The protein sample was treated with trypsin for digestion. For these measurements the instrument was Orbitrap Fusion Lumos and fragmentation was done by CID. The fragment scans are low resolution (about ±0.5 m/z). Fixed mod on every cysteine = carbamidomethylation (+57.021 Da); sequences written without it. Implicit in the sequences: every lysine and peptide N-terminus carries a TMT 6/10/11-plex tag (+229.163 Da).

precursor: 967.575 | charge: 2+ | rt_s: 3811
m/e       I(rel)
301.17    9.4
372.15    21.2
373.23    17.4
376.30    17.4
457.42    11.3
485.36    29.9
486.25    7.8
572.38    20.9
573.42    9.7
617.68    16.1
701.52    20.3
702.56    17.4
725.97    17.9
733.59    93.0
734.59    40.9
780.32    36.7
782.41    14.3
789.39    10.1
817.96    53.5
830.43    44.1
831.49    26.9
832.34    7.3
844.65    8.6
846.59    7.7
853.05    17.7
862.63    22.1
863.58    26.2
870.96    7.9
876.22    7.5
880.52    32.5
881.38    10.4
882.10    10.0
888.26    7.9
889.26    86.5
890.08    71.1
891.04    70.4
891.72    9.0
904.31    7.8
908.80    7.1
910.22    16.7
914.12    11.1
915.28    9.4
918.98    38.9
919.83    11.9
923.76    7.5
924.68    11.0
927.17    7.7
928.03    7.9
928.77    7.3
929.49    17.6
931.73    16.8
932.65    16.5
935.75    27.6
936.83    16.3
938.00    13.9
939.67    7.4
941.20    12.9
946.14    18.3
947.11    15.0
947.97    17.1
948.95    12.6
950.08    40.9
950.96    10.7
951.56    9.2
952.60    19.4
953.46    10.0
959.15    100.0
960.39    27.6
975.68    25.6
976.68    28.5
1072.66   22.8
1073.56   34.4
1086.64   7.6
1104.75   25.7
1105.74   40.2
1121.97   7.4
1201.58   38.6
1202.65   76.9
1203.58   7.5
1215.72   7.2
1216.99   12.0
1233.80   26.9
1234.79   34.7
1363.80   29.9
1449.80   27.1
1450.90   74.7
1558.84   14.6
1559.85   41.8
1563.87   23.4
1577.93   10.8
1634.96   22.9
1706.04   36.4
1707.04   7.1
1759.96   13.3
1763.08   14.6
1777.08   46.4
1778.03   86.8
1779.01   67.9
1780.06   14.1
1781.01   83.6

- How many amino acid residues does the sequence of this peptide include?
  Number of residues: 11.

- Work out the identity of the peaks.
  376.30: y(1) +K | 733.59: y(2) +K | 862.63: y(3) +E | 975.68: y(4) +L | 1104.75: y(5) +E | 1233.80: y(6) +E | 1449.80: y(8) +SE | 817.96: y(10)²⁺ +AL | 301.17: b(1) +A | 372.15: b(2) +A | 485.36: b(3) +L | 572.38: b(4) +S | 701.52: b(5) +E | 830.43: b(6) +E | 1072.66: b(8) +EL | 1201.58: b(9) +E | 1558.84: b(10) +K | 844.65: y(3)-H2O | 1086.64: y(5)-H2O | 1215.72: y(6)-H2O | 457.42: a(3) | 486.25: b(3) iso1 | 573.42: b(4) iso1 | 734.59: y(2) iso1 | 831.49: b(6) iso1

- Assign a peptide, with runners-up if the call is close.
  AALSEEELEKK (99%)

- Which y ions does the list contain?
  y1, y2, y3, y4, y5, y6, y8 and y10.

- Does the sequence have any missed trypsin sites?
  Yes: after K10 (1 in all).